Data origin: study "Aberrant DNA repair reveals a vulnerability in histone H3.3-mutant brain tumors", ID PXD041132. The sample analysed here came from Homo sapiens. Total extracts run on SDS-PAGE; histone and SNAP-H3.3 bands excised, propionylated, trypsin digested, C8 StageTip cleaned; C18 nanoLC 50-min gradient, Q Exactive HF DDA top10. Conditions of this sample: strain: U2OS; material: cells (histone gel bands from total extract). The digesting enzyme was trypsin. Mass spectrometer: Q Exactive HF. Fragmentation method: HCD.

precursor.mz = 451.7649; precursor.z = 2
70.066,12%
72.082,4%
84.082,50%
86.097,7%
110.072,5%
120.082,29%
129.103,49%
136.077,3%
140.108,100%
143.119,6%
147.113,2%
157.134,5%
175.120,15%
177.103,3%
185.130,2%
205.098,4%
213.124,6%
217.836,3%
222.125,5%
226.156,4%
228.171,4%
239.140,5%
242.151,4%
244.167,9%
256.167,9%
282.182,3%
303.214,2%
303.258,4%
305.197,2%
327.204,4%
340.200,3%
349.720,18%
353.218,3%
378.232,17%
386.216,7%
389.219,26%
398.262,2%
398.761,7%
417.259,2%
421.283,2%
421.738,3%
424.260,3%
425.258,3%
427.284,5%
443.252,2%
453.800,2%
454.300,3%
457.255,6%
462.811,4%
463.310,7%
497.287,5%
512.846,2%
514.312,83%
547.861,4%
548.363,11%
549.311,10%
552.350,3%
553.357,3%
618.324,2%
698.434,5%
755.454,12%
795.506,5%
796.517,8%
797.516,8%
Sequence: FGK[Propionyl]PNKR
Confidence in the match: 0.90
Mods: propionylation on K3 | Precursor mass error: +2.1 ppm | Share of listed intensity explained: 45% | Cleavages seen: 6 of 6 | Order taken from the database: none
Peak annotations: imm(P) (70.066); imm(K-NH3) (84.082); imm(F) (120.082); y1 (175.120); a2 (177.103); b2 (205.098); y2 (303.214); PNK internal (340.200); y5^2+ (349.720); y6^2+ (378.232); b3 (389.219); y3 (417.259); precursor-NH3^2+ (443.252); y4-NH3 (497.287); y4 (514.312); y5 (698.434); y6 (755.454)